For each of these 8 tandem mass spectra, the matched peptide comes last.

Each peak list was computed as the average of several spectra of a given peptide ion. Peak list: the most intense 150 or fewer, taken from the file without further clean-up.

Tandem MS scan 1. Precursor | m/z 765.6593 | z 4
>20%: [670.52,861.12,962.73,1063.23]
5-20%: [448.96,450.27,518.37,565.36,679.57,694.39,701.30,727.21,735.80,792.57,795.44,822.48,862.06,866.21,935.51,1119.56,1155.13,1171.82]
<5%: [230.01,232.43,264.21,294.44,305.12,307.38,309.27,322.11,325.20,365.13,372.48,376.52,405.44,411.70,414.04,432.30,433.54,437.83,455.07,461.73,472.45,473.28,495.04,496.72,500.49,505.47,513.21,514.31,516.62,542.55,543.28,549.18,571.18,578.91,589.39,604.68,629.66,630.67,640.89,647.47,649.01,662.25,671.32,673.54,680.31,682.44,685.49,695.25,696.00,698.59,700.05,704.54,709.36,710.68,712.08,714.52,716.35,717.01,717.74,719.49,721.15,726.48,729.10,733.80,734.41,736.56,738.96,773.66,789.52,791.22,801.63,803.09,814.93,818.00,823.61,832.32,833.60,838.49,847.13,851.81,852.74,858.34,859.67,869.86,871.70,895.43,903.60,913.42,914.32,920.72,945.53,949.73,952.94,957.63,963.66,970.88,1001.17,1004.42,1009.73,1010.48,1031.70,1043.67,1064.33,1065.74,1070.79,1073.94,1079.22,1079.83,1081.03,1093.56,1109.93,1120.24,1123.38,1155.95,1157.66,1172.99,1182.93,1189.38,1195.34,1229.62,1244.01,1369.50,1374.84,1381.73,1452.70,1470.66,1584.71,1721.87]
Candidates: {"[+229.1629]-VGQEASLEQWLLHPPPLLAGEDQFR": "99%"}
Molecular formula: C137[13C]4H216N35[15N]O40 | Residues the ladder does not order: V1-S6, L7-Q9, P14-L17, Q23-R25
Ions assigned:
450.27 → y3
565.36 → y4
694.39 → y5
822.48 → y7
935.51 → y8
670.52 → y12^2+
738.96 → y13^2+
795.44 → y14^2+
801.63 → b6
1171.82 → b9
679.57 → b10^2+
735.80 → b11^2+
792.57 → b12^2+
861.12 → b13^2+
1063.23 → b17^2+
1119.56 → b18^2+
1155.13 → b19^2+
734.41 → y6-17
695.25 → y5 iso1
823.61 → y7 iso1
1172.99 → b9 iso1

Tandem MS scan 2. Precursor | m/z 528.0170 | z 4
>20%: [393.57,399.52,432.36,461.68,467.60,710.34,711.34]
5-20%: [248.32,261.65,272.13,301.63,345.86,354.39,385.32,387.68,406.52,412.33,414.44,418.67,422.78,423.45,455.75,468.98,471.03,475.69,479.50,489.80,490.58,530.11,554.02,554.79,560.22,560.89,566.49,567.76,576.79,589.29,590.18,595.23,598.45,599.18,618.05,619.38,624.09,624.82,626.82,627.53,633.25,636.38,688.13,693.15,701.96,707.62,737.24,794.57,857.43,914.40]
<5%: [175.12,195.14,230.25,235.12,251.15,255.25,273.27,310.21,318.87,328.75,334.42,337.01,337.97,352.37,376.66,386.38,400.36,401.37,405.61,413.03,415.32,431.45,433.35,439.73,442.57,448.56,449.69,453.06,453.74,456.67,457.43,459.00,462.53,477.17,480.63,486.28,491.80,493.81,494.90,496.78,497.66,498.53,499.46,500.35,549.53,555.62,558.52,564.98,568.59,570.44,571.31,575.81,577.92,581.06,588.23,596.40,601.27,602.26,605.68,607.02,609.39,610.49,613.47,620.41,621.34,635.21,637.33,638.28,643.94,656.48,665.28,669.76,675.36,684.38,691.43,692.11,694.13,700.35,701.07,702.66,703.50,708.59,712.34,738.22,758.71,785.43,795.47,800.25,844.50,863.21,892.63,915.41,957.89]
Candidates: {"[+229.1629]-SDYDFGHTLHANHLPR": "99%"}
Molecular formula: C91[13C]4H138N27[15N]O27 | Residues the ladder does not order: S1-D2, H7-T8
Ions assigned:
175.12 → y1
272.13 → y2
385.32 → y3
636.38 → y5
707.62 → y6
354.39 → y6^2+
844.50 → y7
479.50 → y8^2+
399.52 → y10^3+
626.82 → y11^2+
467.60 → y12^3+
560.22 → y14^3+
432.36 → b2
595.23 → b3
710.34 → b4
857.43 → b5
914.40 → b6
576.79 → b8^2+
701.96 → b10^2+
794.57 → b12^2+
567.76 → b8-18^2+
598.45 → y10^2+ or y15^3+
386.38 → y3 iso1
433.35 → b2 iso1
596.40 → b3 iso1
637.33 → y5 iso1
708.59 → y6 iso1
711.34 → b4 iso1
915.41 → b6 iso1

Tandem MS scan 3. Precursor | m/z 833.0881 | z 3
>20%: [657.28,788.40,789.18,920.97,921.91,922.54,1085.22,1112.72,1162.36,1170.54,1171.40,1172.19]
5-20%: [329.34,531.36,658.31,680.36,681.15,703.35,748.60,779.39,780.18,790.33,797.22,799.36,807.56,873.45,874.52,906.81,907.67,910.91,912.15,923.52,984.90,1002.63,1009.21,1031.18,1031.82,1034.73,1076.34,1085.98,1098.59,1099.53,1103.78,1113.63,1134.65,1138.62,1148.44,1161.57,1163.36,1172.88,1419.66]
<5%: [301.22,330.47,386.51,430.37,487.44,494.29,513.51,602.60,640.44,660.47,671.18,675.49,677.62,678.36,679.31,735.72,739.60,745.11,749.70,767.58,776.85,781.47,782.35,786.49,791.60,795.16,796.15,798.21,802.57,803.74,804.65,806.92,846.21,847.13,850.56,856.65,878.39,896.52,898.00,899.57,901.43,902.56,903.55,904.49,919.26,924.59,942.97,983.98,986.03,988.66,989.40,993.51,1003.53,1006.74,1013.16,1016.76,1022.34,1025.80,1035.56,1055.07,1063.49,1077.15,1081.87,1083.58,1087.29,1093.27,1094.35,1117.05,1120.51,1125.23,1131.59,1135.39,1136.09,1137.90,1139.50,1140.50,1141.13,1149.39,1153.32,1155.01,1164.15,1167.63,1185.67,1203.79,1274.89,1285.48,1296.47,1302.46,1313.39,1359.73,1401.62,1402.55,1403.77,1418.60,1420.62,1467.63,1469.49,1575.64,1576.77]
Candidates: {"[+229.1629]-VTTFEDSEK[+229.1629]ESEYGYVR": "99%"}
Molecular formula: C105[13C]8H171N23[15N]2O38 | Residues the ladder does not order: none
Ions assigned:
494.29 → y4
657.28 → y5
786.49 → y6
873.45 → y7
1359.73 → y9
680.36 → y9^2+
745.11 → y10^2+
788.40 → y11^2+
983.98 → y14^2+
1034.73 → y15^2+
1085.22 → y16^2+
430.37 → b2
531.36 → b3
678.36 → b4
807.56 → b5
922.54 → b6
1138.62 → b8
748.60 → b9^2+
920.97 → b12^2+
1031.18 → b14^2+
1112.72 → b15^2+
1162.36 → b16^2+
1076.34 → y16-18^2+
904.49 → b6-18
779.39 → y11-18^2+ or a5
1002.63 → y8 or b13^2+
658.31 → y5 iso1
679.31 → b4 iso1
874.52 → y7 iso1
923.52 → b6 iso1
1139.50 → b8 iso1

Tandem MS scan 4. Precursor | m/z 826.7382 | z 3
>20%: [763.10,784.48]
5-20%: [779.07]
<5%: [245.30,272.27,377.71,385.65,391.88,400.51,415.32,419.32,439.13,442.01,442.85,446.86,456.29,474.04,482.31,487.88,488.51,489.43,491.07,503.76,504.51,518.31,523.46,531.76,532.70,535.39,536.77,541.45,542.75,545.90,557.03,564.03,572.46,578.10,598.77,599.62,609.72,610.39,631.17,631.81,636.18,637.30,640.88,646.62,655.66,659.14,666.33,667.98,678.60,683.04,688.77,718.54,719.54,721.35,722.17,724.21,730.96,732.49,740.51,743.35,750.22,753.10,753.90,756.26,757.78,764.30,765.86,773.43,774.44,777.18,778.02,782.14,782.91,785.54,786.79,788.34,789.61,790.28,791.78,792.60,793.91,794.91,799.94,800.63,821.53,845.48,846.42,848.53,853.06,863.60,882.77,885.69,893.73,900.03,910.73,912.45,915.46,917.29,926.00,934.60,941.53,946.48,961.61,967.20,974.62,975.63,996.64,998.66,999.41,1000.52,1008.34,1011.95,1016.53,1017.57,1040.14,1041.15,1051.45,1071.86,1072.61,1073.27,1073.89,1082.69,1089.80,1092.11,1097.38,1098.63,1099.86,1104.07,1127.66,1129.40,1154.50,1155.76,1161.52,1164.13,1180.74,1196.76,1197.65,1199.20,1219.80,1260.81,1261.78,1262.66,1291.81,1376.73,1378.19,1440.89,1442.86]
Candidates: {"[+229.1629]-RAGGM[+15.9949]QQPM[+15.9949]PM[+15.9949]GGQQQVFPR": "90%"}
Molecular formula: C100[13C]4H169N32[15N]O31S3 | Residues the ladder does not order: R1-Q7, P8-M9, P10-M11, G12-R20
Ions assigned:
1016.53 → y9
1260.81 → y11
631.17 → y11^2+
974.62 → b7
609.72 → b9^2+
975.63 → b7 iso1
1017.57 → y9 iso1
1261.78 → y11 iso1

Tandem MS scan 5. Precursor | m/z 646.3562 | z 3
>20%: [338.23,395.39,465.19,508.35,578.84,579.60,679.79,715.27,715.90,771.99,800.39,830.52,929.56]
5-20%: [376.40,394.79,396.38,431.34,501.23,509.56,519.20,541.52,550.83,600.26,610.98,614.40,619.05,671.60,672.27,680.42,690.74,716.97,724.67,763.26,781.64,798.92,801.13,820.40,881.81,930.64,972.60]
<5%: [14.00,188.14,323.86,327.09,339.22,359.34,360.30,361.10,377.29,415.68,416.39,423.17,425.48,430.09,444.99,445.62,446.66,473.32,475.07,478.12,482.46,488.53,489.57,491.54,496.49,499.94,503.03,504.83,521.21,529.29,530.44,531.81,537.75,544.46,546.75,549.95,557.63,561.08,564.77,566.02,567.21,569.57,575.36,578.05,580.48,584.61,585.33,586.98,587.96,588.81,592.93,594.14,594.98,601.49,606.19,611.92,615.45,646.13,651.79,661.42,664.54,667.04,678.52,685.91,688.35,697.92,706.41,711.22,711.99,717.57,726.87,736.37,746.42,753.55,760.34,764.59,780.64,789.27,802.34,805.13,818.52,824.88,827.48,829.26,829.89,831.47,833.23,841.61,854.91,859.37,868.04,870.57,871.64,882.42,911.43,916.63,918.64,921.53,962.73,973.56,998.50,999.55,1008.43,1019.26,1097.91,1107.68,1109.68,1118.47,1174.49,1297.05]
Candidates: {"[+229.1629]-ETADALVSTGLAALGYR": "99%"}
Molecular formula: C82[13C]4H142N21[15N]O28 | Residues the ladder does not order: T2-A5, G10-A12
Ions assigned:
338.23 → y2
395.39 → y3
508.35 → y4
820.40 → y8
921.53 → y9
1107.68 → y11
610.98 → y12^2+
359.34 → b1
830.52 → b6
929.56 → b7
679.79 → b12^2+
715.27 → b13^2+
771.99 → b14^2+
800.39 → b15^2+
881.81 → b16^2+
578.84 → b10-18^2+
763.26 → b14-18^2+ or y7
396.38 → y3 iso1
831.47 → b6 iso1
930.64 → b7 iso1

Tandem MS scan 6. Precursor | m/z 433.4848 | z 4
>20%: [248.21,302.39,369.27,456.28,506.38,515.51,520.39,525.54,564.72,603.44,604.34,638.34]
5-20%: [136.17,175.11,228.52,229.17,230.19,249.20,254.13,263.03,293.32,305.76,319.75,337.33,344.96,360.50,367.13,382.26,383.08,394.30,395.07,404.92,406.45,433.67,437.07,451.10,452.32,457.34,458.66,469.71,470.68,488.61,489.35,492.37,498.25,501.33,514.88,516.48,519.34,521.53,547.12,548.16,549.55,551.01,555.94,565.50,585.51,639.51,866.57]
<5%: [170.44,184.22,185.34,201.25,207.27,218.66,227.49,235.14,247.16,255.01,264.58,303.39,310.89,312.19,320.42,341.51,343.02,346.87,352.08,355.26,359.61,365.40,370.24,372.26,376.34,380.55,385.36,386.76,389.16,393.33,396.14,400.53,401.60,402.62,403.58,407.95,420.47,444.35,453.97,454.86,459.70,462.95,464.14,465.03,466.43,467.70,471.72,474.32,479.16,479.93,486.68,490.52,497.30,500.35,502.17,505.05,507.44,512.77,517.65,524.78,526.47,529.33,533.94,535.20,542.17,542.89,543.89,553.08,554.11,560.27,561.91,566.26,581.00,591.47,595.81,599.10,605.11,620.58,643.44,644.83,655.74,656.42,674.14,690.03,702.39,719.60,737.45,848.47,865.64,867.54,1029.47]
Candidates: {"[+229.1629]-HSAIVEYVFSGHR": "99%"}
Molecular formula: C76[13C]4H120N21[15N]O21 | Residues the ladder does not order: H1-A3
Ions assigned:
175.11 → y1
312.19 → y2
369.27 → y3
456.28 → y4
603.44 → y5
302.39 → y5^2+
702.39 → y6
547.12 → y9^2+
525.54 → b3
319.75 → b4^2+
737.45 → b5
866.57 → b6
515.51 → b7^2+
564.72 → b8^2+
506.38 → b7-18^2+
638.34 → b9^2+ or b4
136.17 → Imm-Y
370.24 → y3 iso1
457.34 → y4 iso1
526.47 → b3 iso1
604.34 → y5 iso1
867.54 → b6 iso1

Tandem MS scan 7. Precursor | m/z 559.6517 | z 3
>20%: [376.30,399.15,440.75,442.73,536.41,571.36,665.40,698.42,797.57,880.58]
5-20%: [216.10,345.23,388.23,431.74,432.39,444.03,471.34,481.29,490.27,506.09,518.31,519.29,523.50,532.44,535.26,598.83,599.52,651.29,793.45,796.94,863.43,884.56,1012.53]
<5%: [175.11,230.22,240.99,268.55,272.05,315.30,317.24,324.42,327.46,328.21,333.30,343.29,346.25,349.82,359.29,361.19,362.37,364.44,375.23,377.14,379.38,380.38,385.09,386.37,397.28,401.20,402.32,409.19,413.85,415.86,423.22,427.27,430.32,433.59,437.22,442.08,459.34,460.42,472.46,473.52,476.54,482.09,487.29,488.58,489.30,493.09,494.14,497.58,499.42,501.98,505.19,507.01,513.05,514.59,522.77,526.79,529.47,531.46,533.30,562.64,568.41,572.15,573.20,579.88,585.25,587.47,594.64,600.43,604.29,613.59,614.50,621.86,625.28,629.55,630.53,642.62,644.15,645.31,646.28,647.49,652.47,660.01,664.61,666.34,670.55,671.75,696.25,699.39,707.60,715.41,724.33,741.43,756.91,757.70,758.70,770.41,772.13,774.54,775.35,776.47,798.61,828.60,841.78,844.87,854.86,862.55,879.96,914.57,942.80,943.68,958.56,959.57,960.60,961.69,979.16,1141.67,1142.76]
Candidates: {"[+229.1629]-IGAAGVVSQEC[+57.0215]K[+229.1629]": "99%"}
Molecular formula: C66[13C]8H127N17[15N]2O22S | Residues the ladder does not order: I1-A3, A4-G5
Ions assigned:
376.30 → y1
536.41 → y2
665.40 → y3
793.45 → y4
880.58 → y5
440.75 → y5^2+
490.27 → y6^2+
471.34 → b3
599.52 → b5
698.42 → b6
349.82 → b6^2+
797.57 → b7
399.15 → b7^2+
884.56 → b8
442.73 → b8^2+
1012.53 → b9
1141.67 → b10
571.36 → b10^2+
651.29 → b11^2+
518.31 → y2-18
519.29 → y2-17
863.43 → y5-17
481.29 → y6-18^2+
315.30 → a1
377.14 → y1 iso1
600.43 → b5 iso1
666.34 → y3 iso1
699.39 → b6 iso1
798.61 → b7 iso1
1142.76 → b10 iso1

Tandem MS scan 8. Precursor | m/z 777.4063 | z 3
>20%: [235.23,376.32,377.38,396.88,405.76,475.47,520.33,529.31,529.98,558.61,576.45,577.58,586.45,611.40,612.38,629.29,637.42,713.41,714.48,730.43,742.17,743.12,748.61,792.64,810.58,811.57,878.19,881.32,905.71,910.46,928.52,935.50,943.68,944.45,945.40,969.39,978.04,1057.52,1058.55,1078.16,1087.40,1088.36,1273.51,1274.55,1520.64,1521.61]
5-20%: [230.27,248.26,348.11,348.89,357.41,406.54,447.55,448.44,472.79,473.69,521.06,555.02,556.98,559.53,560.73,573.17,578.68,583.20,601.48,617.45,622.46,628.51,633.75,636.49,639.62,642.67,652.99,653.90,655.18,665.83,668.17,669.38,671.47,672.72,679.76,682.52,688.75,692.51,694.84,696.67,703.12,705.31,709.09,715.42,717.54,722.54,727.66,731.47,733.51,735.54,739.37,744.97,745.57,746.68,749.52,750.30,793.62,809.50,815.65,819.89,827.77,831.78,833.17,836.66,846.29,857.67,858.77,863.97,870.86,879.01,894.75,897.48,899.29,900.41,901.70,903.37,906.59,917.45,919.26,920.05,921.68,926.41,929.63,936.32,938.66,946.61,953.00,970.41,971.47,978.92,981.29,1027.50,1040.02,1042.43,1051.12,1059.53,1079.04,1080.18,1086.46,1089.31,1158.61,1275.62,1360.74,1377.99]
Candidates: {"[+229.1629]-FAYFWITDSC[+57.0215]PHTVK[+229.1629]": "99%"}
Molecular formula: C105[13C]8H162N22[15N]2O27S | Residues the ladder does not order: F1-Y3, F4-W5, I6-T7
Ions assigned:
376.32 → y1
475.47 → y2
576.45 → y3
713.41 → y4
810.58 → y5
405.76 → y5^2+
529.31 → y7^2+
611.40 → b3
944.45 → b5
1158.61 → b7
1360.74 → b9
1520.64 → b10
809.50 → b11^2+
878.19 → b12^2+
928.52 → b13^2+
637.42 → y9^2+ or b8^2+
1057.52 → y7 or b6
1273.51 → y9 or b8
577.58 → y3 iso1
612.38 → b3 iso1
811.57 → y5 iso1
945.40 → b5 iso1
1521.61 → b10 iso1

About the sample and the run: Taxon: Zea mays. Fragmentation was done with CID. MS2 resolution: low (0.5 m/z tolerance).